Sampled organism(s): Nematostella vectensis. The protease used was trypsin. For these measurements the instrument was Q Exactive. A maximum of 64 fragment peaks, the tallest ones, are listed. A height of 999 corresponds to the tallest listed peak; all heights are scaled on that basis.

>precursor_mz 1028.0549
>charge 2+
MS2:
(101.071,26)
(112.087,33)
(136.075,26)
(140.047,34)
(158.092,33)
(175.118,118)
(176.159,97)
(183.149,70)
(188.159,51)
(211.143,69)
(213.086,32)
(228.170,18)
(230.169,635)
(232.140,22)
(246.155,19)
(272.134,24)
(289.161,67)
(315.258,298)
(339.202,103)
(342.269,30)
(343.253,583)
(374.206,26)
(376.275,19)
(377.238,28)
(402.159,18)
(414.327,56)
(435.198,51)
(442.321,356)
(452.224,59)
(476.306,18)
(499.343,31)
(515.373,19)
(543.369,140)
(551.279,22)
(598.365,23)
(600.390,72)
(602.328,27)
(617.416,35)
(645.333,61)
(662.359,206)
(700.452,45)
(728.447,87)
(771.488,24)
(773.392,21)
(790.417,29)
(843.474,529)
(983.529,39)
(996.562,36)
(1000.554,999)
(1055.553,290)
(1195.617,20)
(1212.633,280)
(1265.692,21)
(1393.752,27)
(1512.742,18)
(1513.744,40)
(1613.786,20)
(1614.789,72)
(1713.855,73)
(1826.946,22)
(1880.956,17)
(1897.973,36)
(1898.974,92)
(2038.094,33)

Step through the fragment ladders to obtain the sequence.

Precursor at m/z 1028.0549 and 2+, hence neutral mass 2054.095 Da.

y ions: C-terminus first, starting mass water plus a proton (19.018):
y1 175.118: +156.100 = R
y2 232.140: +57.022 = G
y3 289.161: +57.021 = G
y4 452.224: +163.063 = Y
y6 662.359: +210.135 = a gap consistent with L/I + P
y7 790.417: +128.058 = Q
y9 1000.554: +210.137 = a gap consistent with L/I + P
y11 1212.633: +212.079 = a gap consistent with D + P
y 1512.742: +300.109 = a gap consistent with H + Y, or N + W
y 1613.786: +101.044 = T
The gap from the last y ion to the whole peptide (MH+) is 441.32, which corresponds to a gap consistent with L/I + V, after taking off the terminal +229.16

For the b series, read from the N-terminus and start from a proton (1.007):
b1 343.253: +342.246 = L/I with the terminal +229.16
b2 442.321: +99.068 = V
b3 543.369: +101.048 = T
b4 600.390: +57.021 = G
b5 728.447: +128.057 = Q
b6 843.474: +115.027 = D
b8 1055.553: +212.079 = a gap consistent with D + P
b10 1265.692: +210.139 = a gap consistent with L/I + P
b11 1393.752: +128.060 = Q

The steps fix (tmt)-LVTGQD[212.079 Da][210.139 Da]Q[210.135 Da]YGGR, where a mass stands for residues that they leave open. I and L are not distinguished.

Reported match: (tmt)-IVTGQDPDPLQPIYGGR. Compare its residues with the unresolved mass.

212.079 = PD (calculated 212.080)
210.139 = PL (calculated 210.137)
210.135 = PI (calculated 210.137)
Peptide mass: 2054.100 Da (calculated).

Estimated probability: 0.99
Peak annotations:
1000.55	y9
230.17	whole tag
343.25	b1
843.47	b6
442.32	b2
315.26	a1
1055.55	b8
1212.63	y11
662.36	y6
543.37	b3
175.12	y1
339.20	PLQ internal
728.45	b5
600.39	b4
183.15	PL-CO internal
211.14	PL internal
289.16	y3
645.33	y6-NH3
452.22	y4
414.33	a2
435.20	y4-NH3
700.45	a5
983.53	y9-NH3
158.09	y1-NH3
112.09	imm(R-NH3)
213.09	DP internal
790.42	y7
1393.75	b11
374.21	PIY internal
101.07	imm(Q)
136.08	imm(Y)
272.13	y3-NH3
551.28	PDPLQ internal
232.14	y2
1265.69	b10
773.39	y7-NH3
1195.62	y11-NH3
1613.79	y15
515.37	a3
1512.74	y14
402.16	TGQD internal